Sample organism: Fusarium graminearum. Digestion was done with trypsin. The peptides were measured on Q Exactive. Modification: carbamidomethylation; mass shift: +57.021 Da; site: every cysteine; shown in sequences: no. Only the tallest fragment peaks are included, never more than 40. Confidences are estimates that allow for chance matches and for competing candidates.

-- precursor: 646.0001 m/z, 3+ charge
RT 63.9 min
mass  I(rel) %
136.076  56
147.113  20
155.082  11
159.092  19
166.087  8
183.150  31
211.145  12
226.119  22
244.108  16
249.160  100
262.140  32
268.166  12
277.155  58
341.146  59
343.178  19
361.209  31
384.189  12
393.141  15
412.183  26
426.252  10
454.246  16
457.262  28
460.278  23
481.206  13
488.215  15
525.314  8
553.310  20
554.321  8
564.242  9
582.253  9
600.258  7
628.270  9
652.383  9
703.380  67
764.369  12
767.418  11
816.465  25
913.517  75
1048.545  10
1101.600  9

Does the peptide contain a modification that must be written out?
Negative.

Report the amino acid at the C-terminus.
Lysine (K).

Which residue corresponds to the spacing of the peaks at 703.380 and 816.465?
Spacing 113.085 -> leucine or isoleucine (L/I), residue mass 113.084.

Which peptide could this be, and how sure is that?
YIFPGADASTPLGWVVDK
Est. probability: 99%

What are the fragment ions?
147.11 y1, 262.14 y2, 361.21 y3, 460.28 y4, 703.38 y6, 816.47 y7, 913.52 y8, 457.26 y8++, 1101.60 y10, 277.16 b2, 764.37 b7, 249.16 a2, 155.08 int. PG, 183.15 int. PL-CO, 211.15 int. PL, 226.12 int. PGA, 244.11 int. GW, 268.17 int. PLG, 341.15 int. PGAD, 343.18 int. GWV, 412.18 int. PGADA, 454.25 int. PLGW, 652.38 int. PLGWVV, 136.08 immonium Y, 159.09 immonium W

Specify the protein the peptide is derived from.
Sphingolipid C9-methyltransferase 2 (MT2, I1RNL0, Gibberella zeae), residues 387 to 404.